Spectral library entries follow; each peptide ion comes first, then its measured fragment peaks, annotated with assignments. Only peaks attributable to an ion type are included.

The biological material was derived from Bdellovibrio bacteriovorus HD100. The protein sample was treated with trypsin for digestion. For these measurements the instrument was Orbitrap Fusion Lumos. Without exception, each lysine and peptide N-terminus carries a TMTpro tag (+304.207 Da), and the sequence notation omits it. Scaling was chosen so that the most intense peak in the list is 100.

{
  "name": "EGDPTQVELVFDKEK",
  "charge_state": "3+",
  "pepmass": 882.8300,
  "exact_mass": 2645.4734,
  "ions": [[305.213, 19, "whole tag"], [434.256, 23, "b1"], [451.319, 24, "y1"], [506.834, 28, "y3^2+"], [564.350, 10, "y4^2+"], [580.359, 8, "y2"], [606.304, 100, "b3"], [637.884, 8, "y5^2+"], [804.405, 14, "b5"], [877.159, 15, "parent-17^3+"], [932.462, 14, "b6"], [1021.092, 24, "y12^2+"], [1031.525, 14, "b7"], [1098.573, 9, "b14^2+"], [1160.565, 11, "b8"], [1274.767, 12, "y5"], [1275.765, 18, "y5 isotope"], [1373.839, 11, "y6"]]
}
Confidence: 99%

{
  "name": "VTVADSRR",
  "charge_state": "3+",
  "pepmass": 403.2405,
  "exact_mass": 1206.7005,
  "ions": [[175.119, 43, "y1"], [201.116, 3, "y3-17^2+"], [209.630, 100, "y3^2+"], [244.140, 5, "internal SR"], [302.661, 6, "y5^2+"], [305.214, 8, "whole tag"], [314.195, 3, "y2-17"], [352.196, 5, "y6^2+"], [376.287, 8, "a1"], [397.236, 4, "parent-18^3+"], [401.225, 20, "y3-17"], [418.252, 15, "y3"], [487.319, 15, "b2-18"], [505.330, 38, "b2"], [515.273, 8, "y4-18"], [516.250, 11, "y4-17"], [587.289, 28, "y5-17"], [604.315, 10, "y5"], [604.398, 10, "b3"], [675.439, 3, "b4"], [685.374, 3, "y6-18"], [686.358, 10, "y6-17"], [703.387, 3, "y6"], [786.421, 13, "y7-18"], [787.405, 25, "y7-17"], [790.463, 17, "b5"], [804.431, 10, "y7"]]
}
Confidence: 99%

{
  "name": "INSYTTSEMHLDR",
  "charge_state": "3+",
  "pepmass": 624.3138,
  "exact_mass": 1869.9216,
  "ions": [[136.075, 70, "imm(Y)"], [175.118, 25, "y1"], [305.213, 9, "whole tag"], [390.303, 9, "a1"], [403.229, 24, "y3"], [418.298, 36, "b1"], [444.204, 10, "y7^2+"], [494.728, 7, "y8^2+"], [532.340, 54, "b2"], [540.287, 28, "y4"], [591.375, 15, "a3"], [601.361, 31, "b3-18"], [619.371, 100, "b3"], [671.324, 29, "y5"], [754.441, 8, "a4"], [782.435, 24, "b4"], [800.371, 16, "y6"], [865.474, 10, "b5-18"], [887.398, 33, "y7"], [988.446, 38, "y8"], [1089.496, 27, "y9"]]
}
Confidence: 99%